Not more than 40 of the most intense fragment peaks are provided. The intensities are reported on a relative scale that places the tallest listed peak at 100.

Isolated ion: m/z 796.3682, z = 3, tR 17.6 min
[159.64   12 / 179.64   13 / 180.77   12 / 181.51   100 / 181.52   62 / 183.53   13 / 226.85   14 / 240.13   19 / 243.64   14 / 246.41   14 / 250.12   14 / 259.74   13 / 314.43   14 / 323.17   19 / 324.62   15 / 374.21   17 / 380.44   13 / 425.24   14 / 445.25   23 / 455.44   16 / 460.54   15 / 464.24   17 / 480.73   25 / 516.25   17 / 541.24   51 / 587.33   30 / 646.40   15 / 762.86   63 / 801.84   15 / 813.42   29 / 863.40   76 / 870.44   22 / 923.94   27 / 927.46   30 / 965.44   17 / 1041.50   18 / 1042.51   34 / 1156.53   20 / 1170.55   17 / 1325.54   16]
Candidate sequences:
1. SSTHGAPPQPAAEDGGGGPEAAAAQR: strong
Mods: none | Monoisotopic mass: 2386.0898 Da | Precursor error: -2.9 ppm | Bonds covered: 12 of 25 | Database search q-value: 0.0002 | Precursor neutral mass: 2386.083 Da | Stretches of unproven order: S1-A6, P7-Q9, A12-E13, P19-E20, A24-R26
Assigned peaks: 374.21 [y3+], 445.25 [y4+], 587.33 [y6+], 813.42 [y8+], 870.44 [y9+], 927.46 [y10+], 464.24 [y10++], 1041.50 [y12+], 1156.53 [y13+], 762.86 [y17++], 923.94 [y20++], 541.24 [b6+], 863.40 [b9+], 480.73 [b10++], 516.25 [b11++], 240.13 [internal PAA], 323.17 [internal PPQ]

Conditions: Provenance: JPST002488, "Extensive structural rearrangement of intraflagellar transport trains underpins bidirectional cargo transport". The sample material stems from Chlamydomonas reinhardtii. Sample conditions: strain: CC-4422 (dhc1b-3, mt+); genotype: dhc1b-3 temperature-sensitive dynein-2 heavy chain mutant; material: cilia; treatment: 34 °C for 10 hours, in situ DSSO cross-linking; medium: Tris-acetate-phosphate (TAP); extract: DSSO cross-linked peptides, size exclusion chromatography fraction; fraction: SEC C4. Proteolysis was carried out with trypsin. The spectra were recorded on Orbitrap Eclipse.